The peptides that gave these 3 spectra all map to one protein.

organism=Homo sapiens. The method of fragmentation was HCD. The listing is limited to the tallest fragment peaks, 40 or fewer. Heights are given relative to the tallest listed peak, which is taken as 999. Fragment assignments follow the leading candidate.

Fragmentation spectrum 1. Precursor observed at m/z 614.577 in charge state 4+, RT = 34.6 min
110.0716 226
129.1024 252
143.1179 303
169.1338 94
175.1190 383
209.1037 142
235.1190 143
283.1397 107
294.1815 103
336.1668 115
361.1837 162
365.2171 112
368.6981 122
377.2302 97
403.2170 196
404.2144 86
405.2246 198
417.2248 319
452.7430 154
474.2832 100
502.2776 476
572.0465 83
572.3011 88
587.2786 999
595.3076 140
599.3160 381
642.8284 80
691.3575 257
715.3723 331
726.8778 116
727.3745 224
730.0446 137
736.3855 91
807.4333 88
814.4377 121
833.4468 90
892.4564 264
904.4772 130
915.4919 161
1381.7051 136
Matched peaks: {"y5": 587.2786, "b10++": 502.2776, "y1": 175.1190, "y11++": 599.3160, "y6": 715.3723, "a2": 143.1179, "y17++": 892.4564, "y13++": 691.3575, "immonium H": 110.0716, "internal PVAH": 405.2246, "y3": 361.1837, "y8": 915.4919, "internal HP": 235.1190, "internal AH": 209.1037, "y17+++": 595.3076, "y21+++": 730.0446, "y13": 1381.7051, "y7": 814.4377, "y14++": 726.8778, "b4": 365.2171, "internal PGQ": 283.1397, "internal PPV": 294.1815, "y22++++ M+1": 572.3011, "y22++++": 572.0465, "y12++": 642.8284}
Best match: GLPPVAHPPHAPSPGQTVKPEADR, probability 99%

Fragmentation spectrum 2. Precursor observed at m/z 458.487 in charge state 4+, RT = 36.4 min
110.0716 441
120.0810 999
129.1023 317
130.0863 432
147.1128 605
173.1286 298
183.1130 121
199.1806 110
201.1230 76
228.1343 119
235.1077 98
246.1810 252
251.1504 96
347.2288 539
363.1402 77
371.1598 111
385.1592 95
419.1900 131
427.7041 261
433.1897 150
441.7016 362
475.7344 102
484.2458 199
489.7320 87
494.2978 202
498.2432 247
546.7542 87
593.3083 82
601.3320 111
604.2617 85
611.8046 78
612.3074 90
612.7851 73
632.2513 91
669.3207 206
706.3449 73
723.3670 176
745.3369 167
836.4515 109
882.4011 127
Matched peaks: {"immonium F": 120.0810, "y1": 147.1128, "y3": 347.2288, "immonium H": 110.0716, "y1-NH3": 130.0863, "b7++": 441.7016, "y1-H2O": 129.1023, "internal TV-CO": 173.1286, "y2": 246.1810, "b8++": 498.2432, "b11++": 669.3207, "y4": 494.2978, "y6": 723.3670, "b6": 745.3369, "b7-NH3++": 433.1897, "b7": 882.4011, "internal TV-H2O": 183.1130, "b2": 228.1343, "y7": 836.4515, "internal HL": 251.1504, "b10++ M+1": 612.3074, "b8-NH3++": 489.7320, "b10++": 611.8046, "internal TV": 201.1230, "y6-NH3": 706.3449}
Best match: LNEHNHHLINDFTVK, probability 99%

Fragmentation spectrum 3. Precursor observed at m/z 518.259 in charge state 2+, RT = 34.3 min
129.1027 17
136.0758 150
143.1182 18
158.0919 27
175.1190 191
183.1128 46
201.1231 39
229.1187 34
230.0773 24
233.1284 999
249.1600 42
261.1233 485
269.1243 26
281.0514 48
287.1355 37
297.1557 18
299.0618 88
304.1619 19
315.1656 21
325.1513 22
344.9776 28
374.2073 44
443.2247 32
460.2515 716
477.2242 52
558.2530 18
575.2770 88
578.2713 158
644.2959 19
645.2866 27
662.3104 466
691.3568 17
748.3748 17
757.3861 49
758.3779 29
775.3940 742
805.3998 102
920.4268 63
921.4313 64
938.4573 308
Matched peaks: {"a2": 233.1284, "y7": 775.3940, "y4": 460.2515, "b2": 261.1233, "y6": 662.3104, "y8": 938.4573, "y1": 175.1190, "immonium Y": 136.0758, "y5": 575.2770, "y8-NH3": 921.4313, "y7-H2O": 757.3861, "internal LS-H2O": 183.1128, "b3": 374.2073, "internal LS": 201.1231, "y2-NH3": 287.1355, "internal VE": 229.1187, "b4-H2O": 443.2247, "y1-NH3": 158.0919, "y6-NH3": 645.2866, "y2": 304.1619, "y6-H2O": 644.2959, "b5-H2O": 558.2530}
Best match: PYLSDGVER, probability 99%

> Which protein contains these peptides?
C-terminal-binding protein 1 (CTBP1, Q13363).

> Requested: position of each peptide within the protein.
PYLSDGVER (205-213), LNEHNHHLINDFTVK (239-253), GLPPVAHPPHAPSPGQTVKPEADR (410-433).

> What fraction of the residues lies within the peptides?
48 of its 440 residues (11%).